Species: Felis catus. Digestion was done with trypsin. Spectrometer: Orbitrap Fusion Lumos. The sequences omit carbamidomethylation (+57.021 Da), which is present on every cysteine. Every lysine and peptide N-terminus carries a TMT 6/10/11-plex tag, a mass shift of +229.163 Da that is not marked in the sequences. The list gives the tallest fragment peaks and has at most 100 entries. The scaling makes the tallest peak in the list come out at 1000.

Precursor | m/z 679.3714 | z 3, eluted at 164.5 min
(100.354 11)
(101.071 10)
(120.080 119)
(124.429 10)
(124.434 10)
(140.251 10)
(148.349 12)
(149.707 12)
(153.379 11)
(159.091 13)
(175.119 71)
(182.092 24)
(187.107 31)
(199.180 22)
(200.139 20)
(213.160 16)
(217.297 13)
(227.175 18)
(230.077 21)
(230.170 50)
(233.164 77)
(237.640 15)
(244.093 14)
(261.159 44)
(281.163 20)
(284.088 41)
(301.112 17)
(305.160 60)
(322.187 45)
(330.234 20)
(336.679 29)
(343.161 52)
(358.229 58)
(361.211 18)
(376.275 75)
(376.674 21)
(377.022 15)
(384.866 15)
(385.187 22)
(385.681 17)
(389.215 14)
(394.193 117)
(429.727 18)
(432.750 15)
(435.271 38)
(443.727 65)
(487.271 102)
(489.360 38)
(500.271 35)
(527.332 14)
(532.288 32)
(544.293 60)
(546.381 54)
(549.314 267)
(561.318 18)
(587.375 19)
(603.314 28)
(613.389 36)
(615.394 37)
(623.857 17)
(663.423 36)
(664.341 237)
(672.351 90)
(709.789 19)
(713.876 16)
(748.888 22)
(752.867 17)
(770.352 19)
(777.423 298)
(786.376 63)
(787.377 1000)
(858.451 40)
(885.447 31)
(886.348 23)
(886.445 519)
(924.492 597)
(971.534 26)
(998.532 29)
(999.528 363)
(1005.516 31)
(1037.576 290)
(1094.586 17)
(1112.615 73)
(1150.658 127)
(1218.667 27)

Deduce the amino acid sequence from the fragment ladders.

The precursor appears at m/z 679.3714 with charge 3+; its neutral mass is 2035.092 Da.

y series, reading in from the C-terminus, initial value water plus a proton (19.018):
y1 175.119: +156.101 = R
y2 322.187: +147.068 = F
y3 435.271: +113.084 = L/I
y4 549.314: +114.043 = N
y5 664.341: +115.027 = D
y6 777.423: +113.082 = L/I
y7 924.492: +147.069 = F
y8 1037.576: +113.084 = L/I
y9 1150.658: +113.082 = L/I
Last y -> MH+ (whole peptide): 885.44 = a stretch of undetermined residues

b ladder (N-terminus first), start = proton (1.007):
b1 358.229: +357.222 = Q with the terminal +229.16
b2 487.271: +129.042 = E
b3 544.293: +57.022 = G
b4 672.351: +128.058 = Q
b5 787.377: +115.026 = D
b6 886.445: +99.068 = V
b7 999.528: +113.083 = L/I
b8 1112.615: +113.087 = L/I

The match is the peptide QEGQDVLLFIDNIFR. Its calculated mass is 2035.094 Da. The mass differences alone cannot distinguish L from I.

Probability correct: 0.99
Peak assignments:
y1 175.119
y2 322.187
y3 435.271
y4 549.314
y5 664.341
y6 777.423
y6++ 389.215
y7 924.492
y8 1037.576
y9 1150.658
b1 358.229
b2 487.271
b3 544.293
b4 672.351
b5 787.377
b6 886.445
b7 999.528
b8 1112.615
y2-NH3 305.160
y4-NH3 532.288
b5-NH3 770.352
a1 330.234
a6 858.451
a7 971.534
int LL-CO 199.180
int VL 213.160
int LL 227.175
int DN 230.077
int LF-CO 233.164
int QD 244.093
int LF 261.159
int GQD 301.112
int QDV 343.161
immonium Q 101.071
immonium F 120.080
intact tag 230.170